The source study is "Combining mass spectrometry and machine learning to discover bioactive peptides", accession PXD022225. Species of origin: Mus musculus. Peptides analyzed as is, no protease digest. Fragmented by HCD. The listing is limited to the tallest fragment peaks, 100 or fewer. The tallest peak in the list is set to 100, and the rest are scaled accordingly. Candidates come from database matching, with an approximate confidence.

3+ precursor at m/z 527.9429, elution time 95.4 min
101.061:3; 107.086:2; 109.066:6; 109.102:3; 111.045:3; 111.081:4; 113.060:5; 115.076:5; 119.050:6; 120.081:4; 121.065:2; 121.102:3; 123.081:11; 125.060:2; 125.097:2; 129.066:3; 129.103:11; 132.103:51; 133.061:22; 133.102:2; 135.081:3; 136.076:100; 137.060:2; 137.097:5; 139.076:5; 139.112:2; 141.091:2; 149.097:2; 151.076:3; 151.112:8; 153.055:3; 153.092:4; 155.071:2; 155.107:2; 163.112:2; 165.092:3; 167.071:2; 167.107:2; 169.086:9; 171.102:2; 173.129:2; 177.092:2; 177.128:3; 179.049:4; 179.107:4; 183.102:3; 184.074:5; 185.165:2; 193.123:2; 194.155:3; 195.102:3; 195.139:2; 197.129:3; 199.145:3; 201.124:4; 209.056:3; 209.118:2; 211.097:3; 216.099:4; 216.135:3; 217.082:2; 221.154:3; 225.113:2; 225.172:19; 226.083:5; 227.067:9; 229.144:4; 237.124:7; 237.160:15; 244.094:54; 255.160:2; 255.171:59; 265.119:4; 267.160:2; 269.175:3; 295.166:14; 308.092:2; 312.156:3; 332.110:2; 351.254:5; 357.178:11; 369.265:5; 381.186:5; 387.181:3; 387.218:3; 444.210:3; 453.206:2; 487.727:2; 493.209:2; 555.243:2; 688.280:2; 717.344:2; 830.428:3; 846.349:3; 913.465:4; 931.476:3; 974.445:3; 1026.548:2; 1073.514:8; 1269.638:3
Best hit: DQLSEDASKVITYL
Confidence: secure
Chemical formula: C69H112N16O26; Cleavages seen: 9 of 13; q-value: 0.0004; Source protein: Secretogranin-2 (Scg2, Q03517); Protein's organism: Mus musculus; Measured neutral mass: 1580.807 Da
Peaks accounted for: 132.103 = y1, 136.076 = Y immonium, 173.129 = int. LS-CO, 201.124 = int. LS, 216.099 = a2, 216.135 = int. SK, 217.082 = int. SE, 226.083 = b2-H2O, 227.067 = b2-NH3, 237.124 = int. TY-CO, 244.094 = b2, 265.119 = int. TY, 295.166 = y2, 332.110 = int. SED, 357.178 = b3, 444.210 = b4, 487.727 = b9++, 555.243 = b5-H2O, 688.280 = b6, 717.344 = b13-NH3++, 846.349 = b8, 974.445 = b9, 1073.514 = b10, 1269.638 = b12-H2O